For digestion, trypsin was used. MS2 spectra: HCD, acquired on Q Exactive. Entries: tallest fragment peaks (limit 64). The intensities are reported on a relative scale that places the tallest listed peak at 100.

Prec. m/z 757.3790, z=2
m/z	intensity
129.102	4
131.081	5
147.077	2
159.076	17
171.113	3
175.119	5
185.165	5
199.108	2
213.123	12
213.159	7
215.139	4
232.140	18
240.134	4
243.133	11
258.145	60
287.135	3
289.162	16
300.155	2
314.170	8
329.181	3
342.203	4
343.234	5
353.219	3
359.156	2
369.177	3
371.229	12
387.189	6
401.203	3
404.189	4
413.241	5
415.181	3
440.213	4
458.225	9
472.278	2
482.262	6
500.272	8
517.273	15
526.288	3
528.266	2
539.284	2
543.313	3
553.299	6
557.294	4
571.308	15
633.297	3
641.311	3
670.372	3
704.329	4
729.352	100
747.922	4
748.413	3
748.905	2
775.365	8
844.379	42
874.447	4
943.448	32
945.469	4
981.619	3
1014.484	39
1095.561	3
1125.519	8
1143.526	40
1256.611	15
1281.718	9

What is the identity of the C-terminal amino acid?
Arginine [R].

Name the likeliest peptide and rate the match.
SAVIEAVDPDLDNR, probability 99%

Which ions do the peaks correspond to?
131.08 → a(2)
159.08 → b(2)
171.11 → int AV
175.12 → y(1)
185.17 → int VI-CO
213.16 → int VI
215.14 → int IE-CO
240.13 → b(3)-H2O
243.13 → int IE
258.15 → b(3)
289.16 → y(2)
300.16 → int EAV
314.17 → int IEA
342.20 → int VIE
343.23 → a(4)
353.22 → b(4)-H2O
371.23 → b(4)
404.19 → y(3)
413.24 → int AVIE
415.18 → int EAVD
472.28 → a(5)
482.26 → b(5)-H2O
500.27 → b(5)
517.27 → y(4)
543.31 → a(6)
553.30 → b(6)-H2O
571.31 → b(6)
670.37 → b(7)
729.35 → y(6)
844.38 → y(7)
943.45 → y(8)
1014.48 → y(9)
1125.52 → y(10)-H2O
1143.53 → y(10)
1256.61 → y(11)

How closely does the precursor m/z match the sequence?
Theory gives m/z 757.3783; the error is then +1.0 ppm.

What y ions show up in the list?
y1, y2, y3, y4, y6, y7, y8, y9, y10 and y11.